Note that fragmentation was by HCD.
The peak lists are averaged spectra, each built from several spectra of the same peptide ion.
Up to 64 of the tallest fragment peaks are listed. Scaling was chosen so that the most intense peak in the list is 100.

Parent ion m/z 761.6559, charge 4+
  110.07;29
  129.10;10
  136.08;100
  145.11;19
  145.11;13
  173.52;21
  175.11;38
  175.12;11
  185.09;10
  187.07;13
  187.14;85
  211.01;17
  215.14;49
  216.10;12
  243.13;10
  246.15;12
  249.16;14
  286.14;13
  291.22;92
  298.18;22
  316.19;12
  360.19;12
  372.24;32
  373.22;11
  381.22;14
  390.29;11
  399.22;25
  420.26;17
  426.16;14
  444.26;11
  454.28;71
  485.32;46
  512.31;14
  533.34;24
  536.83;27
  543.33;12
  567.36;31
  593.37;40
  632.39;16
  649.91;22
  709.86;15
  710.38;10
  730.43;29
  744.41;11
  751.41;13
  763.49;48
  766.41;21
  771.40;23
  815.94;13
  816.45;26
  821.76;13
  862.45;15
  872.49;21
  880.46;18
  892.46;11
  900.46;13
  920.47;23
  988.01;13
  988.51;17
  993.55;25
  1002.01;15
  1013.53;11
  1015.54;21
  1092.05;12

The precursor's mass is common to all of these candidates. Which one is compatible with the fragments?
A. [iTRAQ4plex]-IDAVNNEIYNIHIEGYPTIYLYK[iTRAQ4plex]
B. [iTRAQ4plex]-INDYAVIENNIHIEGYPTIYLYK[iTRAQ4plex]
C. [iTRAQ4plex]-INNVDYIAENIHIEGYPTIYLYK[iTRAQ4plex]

A.

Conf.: 99%
Marked peaks:
  110.07 immonium H
  136.08 immonium Y
  145.11 whole tag
  286.14 int. DAV
  291.22 y1
  373.22 b2
  444.26 b3
  454.28 y2
  512.31 y7-H2O^2
  543.33 b4
  567.36 y3
  730.43 y4
  751.41 int. PTIYLY
  771.40 b6
  900.46 b7
  920.47 b15^2
  1002.01 b16^2
  1013.53 b8
  1092.05 b18-H2O^2